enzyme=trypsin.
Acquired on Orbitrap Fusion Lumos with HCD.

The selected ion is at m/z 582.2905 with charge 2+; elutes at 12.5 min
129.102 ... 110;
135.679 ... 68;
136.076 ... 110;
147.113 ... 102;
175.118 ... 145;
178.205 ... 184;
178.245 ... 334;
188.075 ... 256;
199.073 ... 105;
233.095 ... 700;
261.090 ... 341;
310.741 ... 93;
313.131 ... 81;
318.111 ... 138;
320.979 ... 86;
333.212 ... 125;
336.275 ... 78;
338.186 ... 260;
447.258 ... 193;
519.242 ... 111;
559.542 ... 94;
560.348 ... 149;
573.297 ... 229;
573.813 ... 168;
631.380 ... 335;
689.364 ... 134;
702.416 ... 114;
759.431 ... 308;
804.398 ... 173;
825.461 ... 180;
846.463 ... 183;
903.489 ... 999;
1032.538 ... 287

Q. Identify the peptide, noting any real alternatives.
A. MEGSGAAINSVK (prob. 0.99)

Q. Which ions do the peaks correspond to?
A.
129.102	y1-H2O
147.113	y1
233.095	a2
261.090	b2
318.111	b3
333.212	y3
447.258	y4
560.348	y5
631.380	y6
702.416	y7
759.431	y8
846.463	y9
903.489	y10
1032.538	y11

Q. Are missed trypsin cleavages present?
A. The peptide contains none.